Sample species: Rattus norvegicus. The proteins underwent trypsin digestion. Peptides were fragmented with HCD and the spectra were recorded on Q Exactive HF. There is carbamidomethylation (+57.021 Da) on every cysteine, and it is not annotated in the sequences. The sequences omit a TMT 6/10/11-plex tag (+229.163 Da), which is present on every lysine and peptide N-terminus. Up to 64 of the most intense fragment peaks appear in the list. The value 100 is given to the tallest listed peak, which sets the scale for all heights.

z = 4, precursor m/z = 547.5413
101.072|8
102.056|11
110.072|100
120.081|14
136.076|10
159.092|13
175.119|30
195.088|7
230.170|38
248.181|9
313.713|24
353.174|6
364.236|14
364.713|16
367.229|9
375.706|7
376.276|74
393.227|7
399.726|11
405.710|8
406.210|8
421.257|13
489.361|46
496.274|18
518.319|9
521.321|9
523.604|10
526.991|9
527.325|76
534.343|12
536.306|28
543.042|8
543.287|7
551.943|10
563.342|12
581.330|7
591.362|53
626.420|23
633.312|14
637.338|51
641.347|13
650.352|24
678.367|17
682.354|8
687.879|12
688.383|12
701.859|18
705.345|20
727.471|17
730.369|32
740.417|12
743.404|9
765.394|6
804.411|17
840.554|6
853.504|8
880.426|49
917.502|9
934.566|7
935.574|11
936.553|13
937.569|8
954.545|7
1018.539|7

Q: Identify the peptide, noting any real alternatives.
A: KYFTCDEGHGIFVR
Estimated probability: 99%

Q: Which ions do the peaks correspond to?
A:
- 110.072: H immonium
- 591.362: y5
- 637.338: b6^2
- 230.170: intact tag
- 730.369: b8^2
- 175.119: y1
- 701.859: b7^2
- 364.713: y6^2
- 120.081: F immonium
- 421.257: y3
- 534.343: y4
- 102.056: E immonium
- 136.076: Y immonium
- 551.943: b10^3
- 543.042: precursor-18^4
- 393.227: y7^2
- 543.287: precursor-17^4
Likely co-fragmented peptide: YGLDSDLNCK (3+), giving y1 376.276, y2 536.306, b3 563.342, y3 650.352, b4 678.367, b6 880.426